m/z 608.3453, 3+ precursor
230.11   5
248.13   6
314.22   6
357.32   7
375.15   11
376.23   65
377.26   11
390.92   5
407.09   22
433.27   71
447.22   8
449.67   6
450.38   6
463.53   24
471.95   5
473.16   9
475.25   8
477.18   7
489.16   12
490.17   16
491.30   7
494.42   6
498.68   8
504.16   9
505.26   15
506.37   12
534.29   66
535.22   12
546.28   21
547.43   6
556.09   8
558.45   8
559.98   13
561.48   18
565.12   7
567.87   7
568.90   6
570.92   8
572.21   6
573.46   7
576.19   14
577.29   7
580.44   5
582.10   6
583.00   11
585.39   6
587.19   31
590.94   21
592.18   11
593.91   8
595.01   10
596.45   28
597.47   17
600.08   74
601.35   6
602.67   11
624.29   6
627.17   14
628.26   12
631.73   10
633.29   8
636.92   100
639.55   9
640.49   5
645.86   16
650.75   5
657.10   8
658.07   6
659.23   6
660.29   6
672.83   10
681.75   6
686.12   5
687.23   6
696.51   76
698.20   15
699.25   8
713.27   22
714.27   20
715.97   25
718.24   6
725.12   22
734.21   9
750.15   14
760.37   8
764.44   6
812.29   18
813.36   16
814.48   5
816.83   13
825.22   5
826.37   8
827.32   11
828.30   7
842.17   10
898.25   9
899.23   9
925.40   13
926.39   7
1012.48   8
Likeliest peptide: [TMT6plex]-ELQLVLAEAHDSLR
Probability correct: 99%
Error: -0.6 ppm
Explained intensity: 19%
Protein's organism: Homo sapiens
Measured neutral mass: 1822.014 Da
Residues the ladder does not order: E1-Q3, S12-R14
Assignments: 375.15: y3; 449.67: y8^2; 490.17: y4; 491.30: y4 isotope; 498.68: b7^2; 572.21: a3; 600.08: b3; 627.17: y5; 698.20: y6; 699.25: y6 isotope; 713.27: b4; 725.12: b11^2; 812.29: b5; 827.32: y7; 828.30: y7 isotope; 898.25: y8; 925.40: b6; 926.39: b6 isotope

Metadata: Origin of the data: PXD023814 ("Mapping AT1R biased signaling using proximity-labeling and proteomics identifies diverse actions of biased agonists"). The origin of the sample is Homo sapiens. Experimental condition: material: cells (streptavidin-enriched proximity-labeled proteins); genotype: doxycycline-inducible AT1R-APEX overexpression; extract: biotin-streptavidin enrichment; method: TMT multiplexed labeling, Orbitrap. Protease for the digest: trypsin. Fragmentation by CID. MS2 resolution: low (0.5 m/z tolerance).